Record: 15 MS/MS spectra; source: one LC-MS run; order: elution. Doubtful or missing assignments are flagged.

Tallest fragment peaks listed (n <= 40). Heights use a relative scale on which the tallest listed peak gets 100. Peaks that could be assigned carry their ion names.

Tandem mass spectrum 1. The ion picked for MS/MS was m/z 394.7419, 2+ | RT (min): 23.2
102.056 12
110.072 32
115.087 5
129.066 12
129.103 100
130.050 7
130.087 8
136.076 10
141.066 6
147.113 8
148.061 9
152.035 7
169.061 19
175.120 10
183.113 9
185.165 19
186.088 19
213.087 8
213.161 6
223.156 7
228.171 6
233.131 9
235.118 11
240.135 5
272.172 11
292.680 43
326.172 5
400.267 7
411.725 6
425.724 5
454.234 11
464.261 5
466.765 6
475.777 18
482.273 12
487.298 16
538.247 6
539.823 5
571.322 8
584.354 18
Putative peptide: unidentified

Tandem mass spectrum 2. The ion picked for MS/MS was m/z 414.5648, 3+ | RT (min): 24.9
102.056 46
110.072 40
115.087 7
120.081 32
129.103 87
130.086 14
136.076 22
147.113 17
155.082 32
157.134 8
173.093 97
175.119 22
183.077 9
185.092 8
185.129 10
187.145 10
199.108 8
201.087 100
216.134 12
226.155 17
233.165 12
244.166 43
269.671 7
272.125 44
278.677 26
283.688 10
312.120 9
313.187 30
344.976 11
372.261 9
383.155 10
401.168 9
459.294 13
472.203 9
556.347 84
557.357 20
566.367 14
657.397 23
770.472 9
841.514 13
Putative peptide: not identified

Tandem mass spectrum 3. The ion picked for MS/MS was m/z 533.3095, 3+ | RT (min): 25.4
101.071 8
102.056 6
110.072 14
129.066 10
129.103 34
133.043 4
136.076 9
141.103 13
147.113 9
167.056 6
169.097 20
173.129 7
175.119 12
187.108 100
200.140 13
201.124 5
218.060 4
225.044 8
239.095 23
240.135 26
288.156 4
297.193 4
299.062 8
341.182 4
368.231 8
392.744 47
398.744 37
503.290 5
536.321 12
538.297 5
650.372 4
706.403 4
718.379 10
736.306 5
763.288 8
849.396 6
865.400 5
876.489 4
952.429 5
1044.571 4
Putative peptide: unassigned

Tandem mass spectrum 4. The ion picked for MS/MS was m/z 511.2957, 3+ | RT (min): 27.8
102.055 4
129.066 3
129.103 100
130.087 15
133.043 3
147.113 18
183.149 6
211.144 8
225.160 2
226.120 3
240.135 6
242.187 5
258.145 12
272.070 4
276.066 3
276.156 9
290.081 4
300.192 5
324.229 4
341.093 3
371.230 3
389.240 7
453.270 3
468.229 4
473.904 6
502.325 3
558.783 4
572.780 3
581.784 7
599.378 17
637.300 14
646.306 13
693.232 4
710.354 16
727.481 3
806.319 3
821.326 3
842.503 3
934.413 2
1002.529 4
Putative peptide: unassigned
Part of the spectrum fits: LKEC[Carbamidomethyl]C[Carbamidomethyl]DKPLLEK, 3+, precursor 511.60. Ions: y1 147.11, b2 242.19, y2 276.16, b3 371.23, y3 389.24, y4 502.33, y5 599.38, b6 806.32, y7 842.50, b7 934.41, y8 1002.53

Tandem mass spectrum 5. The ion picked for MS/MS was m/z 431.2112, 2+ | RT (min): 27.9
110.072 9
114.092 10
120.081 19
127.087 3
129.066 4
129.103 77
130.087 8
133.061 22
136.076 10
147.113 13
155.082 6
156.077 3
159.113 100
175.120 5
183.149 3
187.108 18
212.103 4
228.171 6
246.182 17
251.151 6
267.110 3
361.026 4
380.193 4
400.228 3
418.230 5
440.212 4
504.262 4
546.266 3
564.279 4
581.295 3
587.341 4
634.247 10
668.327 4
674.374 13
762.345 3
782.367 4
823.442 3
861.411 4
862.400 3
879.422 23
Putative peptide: no confident match
Part of the spectrum fits: SVVKPNSYGDVK, 3+, precursor 431.57. Ions: y1 147.11, b2 187.11, y2 246.18, y4 418.23, y5 581.30, y6 668.33, y7 782.37, y8 879.42

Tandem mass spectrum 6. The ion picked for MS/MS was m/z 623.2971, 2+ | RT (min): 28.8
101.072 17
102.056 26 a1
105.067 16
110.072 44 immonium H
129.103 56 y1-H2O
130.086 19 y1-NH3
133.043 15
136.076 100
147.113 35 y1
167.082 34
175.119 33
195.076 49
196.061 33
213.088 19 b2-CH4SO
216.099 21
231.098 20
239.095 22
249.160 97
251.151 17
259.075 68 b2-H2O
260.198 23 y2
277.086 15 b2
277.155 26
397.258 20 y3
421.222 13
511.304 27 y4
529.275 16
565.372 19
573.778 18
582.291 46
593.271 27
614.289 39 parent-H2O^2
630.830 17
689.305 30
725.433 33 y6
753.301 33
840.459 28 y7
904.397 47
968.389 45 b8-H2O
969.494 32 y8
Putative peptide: EM[Oxidation]EDTLNHLK
Assignment confidence: almost certain
Runners-up: nothing close

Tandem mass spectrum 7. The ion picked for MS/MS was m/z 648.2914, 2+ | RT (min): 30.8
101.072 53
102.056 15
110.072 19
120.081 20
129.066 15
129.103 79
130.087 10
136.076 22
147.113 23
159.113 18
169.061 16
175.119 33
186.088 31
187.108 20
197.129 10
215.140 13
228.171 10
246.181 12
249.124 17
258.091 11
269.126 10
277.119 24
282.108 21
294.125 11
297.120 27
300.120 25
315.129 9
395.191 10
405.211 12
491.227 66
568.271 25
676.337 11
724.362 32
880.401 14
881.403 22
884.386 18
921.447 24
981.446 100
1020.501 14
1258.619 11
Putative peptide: not identified

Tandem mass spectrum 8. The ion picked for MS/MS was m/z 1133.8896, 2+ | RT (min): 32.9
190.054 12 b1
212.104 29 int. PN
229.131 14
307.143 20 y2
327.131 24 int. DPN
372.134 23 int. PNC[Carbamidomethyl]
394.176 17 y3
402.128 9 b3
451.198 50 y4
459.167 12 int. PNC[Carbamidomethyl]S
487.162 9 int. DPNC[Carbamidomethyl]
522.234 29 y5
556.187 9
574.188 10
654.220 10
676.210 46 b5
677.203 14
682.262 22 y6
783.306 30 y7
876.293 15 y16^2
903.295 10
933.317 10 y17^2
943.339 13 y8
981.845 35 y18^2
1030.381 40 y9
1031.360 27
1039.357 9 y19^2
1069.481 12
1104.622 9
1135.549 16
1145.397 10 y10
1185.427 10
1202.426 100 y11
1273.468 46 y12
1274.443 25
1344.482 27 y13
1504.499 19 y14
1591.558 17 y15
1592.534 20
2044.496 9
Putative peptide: [Acetyl]-M[Oxidation]DPNC[Carbamidomethyl]SC[Carbamidomethyl]AAGDSC[Carbamidomethyl]TC[Carbamidomethyl]AGSC[Carbamidomethyl]K
Assignment confidence: almost certain
Runners-up: nothing close

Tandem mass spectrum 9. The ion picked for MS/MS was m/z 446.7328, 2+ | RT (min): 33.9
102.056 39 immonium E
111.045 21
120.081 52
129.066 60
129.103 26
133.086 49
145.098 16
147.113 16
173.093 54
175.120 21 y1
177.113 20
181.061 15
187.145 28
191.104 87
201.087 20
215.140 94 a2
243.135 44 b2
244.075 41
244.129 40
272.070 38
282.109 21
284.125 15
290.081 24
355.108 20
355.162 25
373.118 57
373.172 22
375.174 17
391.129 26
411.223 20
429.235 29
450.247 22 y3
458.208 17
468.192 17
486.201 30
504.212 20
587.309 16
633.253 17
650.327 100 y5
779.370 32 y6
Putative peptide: LEAEKM[Oxidation]R
Assignment confidence: about even
Runners-up: nothing close

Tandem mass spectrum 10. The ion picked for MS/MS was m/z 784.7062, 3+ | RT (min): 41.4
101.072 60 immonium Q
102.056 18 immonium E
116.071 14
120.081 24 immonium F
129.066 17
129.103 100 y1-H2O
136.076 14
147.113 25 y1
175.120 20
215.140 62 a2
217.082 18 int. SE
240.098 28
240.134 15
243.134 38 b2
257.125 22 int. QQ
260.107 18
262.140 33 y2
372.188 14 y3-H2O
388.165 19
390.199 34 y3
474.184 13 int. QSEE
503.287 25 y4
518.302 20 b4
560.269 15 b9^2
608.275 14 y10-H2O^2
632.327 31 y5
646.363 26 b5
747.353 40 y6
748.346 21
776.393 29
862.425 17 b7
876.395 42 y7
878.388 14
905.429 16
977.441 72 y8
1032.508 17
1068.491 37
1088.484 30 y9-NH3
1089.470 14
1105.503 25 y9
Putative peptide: IEKFQSEEQQQTEDELQDK
Assignment confidence: almost certain
Runners-up: nothing close

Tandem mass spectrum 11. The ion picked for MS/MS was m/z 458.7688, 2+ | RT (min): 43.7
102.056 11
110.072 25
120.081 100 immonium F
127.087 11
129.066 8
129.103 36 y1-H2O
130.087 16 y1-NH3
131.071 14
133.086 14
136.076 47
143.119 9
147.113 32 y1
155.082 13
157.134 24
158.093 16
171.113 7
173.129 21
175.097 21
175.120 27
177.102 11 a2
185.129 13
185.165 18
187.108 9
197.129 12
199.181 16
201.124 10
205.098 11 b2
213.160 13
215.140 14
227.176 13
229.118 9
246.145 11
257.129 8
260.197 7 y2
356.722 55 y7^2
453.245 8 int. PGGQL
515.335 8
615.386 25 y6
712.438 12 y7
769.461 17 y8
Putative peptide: FGPGGQLIK
Assignment confidence: highly likely
Runners-up: nothing close

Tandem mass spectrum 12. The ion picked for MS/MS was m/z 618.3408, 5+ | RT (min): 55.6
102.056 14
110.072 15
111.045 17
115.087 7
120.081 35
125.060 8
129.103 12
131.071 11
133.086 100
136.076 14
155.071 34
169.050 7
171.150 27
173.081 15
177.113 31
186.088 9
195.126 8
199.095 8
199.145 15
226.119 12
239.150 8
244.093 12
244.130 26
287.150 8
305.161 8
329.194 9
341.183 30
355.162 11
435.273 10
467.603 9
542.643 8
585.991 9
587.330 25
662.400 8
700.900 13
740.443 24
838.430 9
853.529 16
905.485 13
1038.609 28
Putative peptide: unidentified

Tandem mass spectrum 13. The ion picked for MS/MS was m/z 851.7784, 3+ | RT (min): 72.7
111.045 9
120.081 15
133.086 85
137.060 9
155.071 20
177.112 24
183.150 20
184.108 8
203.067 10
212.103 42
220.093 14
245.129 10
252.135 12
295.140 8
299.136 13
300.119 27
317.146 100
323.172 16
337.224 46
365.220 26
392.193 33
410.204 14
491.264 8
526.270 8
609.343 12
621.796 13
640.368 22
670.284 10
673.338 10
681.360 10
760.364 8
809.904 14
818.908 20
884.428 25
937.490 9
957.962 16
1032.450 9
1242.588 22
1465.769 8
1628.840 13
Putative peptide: not identified

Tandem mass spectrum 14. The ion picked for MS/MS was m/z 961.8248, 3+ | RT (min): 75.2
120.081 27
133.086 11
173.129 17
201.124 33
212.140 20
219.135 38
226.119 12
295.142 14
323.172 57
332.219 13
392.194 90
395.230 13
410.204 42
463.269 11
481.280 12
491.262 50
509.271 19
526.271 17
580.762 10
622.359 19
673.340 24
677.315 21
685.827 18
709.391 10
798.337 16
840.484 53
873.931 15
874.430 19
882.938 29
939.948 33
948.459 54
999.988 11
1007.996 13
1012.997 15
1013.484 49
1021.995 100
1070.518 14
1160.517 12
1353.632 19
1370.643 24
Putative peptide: no peptide assigned

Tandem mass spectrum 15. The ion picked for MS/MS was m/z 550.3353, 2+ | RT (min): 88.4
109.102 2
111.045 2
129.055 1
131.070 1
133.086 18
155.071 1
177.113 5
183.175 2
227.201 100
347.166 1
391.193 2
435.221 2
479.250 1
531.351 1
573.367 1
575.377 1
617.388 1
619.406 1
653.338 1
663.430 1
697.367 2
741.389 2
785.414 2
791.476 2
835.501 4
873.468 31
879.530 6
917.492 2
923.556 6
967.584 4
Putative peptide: not identified

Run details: The sample is from Homo sapiens. Conditions of this sample: strain: SK-MEL-103; material: cells; treatment: bait: empty vector (FLAG-S); extract: tandem affinity purification (anti-FLAG then S-protein). The digesting enzyme was trypsin. The instrument in this experiment was Q Exactive; ions were fragmented by HCD.